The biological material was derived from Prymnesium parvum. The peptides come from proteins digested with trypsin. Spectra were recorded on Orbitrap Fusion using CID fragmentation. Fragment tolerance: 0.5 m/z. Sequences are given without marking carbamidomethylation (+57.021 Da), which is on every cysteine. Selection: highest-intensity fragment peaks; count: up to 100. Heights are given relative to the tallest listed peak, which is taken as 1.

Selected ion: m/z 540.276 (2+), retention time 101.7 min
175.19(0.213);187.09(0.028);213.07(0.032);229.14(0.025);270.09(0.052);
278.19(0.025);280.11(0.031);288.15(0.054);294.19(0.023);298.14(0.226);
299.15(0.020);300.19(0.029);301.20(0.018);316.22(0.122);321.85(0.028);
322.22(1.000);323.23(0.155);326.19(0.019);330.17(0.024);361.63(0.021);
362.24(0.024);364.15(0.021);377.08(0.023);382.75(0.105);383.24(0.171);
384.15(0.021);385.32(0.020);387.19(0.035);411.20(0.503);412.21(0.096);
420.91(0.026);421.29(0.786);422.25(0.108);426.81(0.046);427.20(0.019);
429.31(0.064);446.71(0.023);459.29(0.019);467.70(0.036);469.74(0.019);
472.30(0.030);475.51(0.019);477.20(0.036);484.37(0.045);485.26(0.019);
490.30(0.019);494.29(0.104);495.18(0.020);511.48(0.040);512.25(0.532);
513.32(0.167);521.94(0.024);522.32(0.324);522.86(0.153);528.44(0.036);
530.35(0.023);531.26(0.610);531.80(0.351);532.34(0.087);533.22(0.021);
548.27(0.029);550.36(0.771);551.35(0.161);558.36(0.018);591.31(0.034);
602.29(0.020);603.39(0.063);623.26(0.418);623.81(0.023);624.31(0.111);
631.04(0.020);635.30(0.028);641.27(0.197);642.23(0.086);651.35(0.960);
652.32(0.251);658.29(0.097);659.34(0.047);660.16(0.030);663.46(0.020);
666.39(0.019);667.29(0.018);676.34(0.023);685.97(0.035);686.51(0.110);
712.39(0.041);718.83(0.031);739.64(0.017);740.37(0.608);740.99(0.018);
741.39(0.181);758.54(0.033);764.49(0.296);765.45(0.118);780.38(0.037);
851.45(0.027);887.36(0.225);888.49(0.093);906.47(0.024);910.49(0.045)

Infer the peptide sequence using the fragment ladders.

The precursor's neutral mass is 1078.537 Da, given m/z 540.276 and charge 2+.

y fragments, read from the C-terminus, starting with one water and one proton (19.018):
y1 175.19: +156.17 = R
y2 322.22: +147.03 = F
y3 421.29: +99.07 = V
y4 550.36: +129.07 = E
y5 651.35: +100.99 = T
y6 764.49: +113.14 = L/I
Mass difference, last y ion to MH+: 315.05 = a gap that fits E + W (order open)

Reading from the N-terminal end, the b series starts at a proton (1.007):
b2 316.22: +315.21 = a gap that fits E + W (order open)
b3 429.31: +113.09 = L/I
b4 530.35: +101.04 = T
b6 758.54: +228.19 = a gap that fits D + L/I, or E + V, or M + P, or N + N (order open)
From the end of the b ladder to the whole peptide (MH+, less water): 302.99 = a gap that fits F + R, or M(+15.99) + R (order open)

Combined: <gap 315.21>LTEVFR. These steps give only the mass of each gap. Any L could be I.

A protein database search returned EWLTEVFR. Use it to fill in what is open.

315.21: EW, 315.122 by calculation
Its calculated mass is 1078.545 Da, and the precursor gives 1078.537.

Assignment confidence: near certain, 99%
Matched peaks: y2 322.22 | y5 651.35 | y3 421.29 | y4 550.36 | p-H2O^2 531.26 | b6-H2O 740.37 | b4-H2O 512.25 | b3-H2O 411.20 | y6 764.49 | y5 13C 652.32 | b2-H2O 298.14 | y1 175.19 | b5-H2O 641.27 | b4-H2O 13C 513.32 | y4 13C 551.35 | b2 316.22 | y6 13C 765.45 | y3 13C 422.25 | y6^2 382.75 | b3-H2O 13C 412.21 | b5-H2O 13C 642.23 | b3 429.31 | a2 288.15 | b6 758.54 | b4 530.35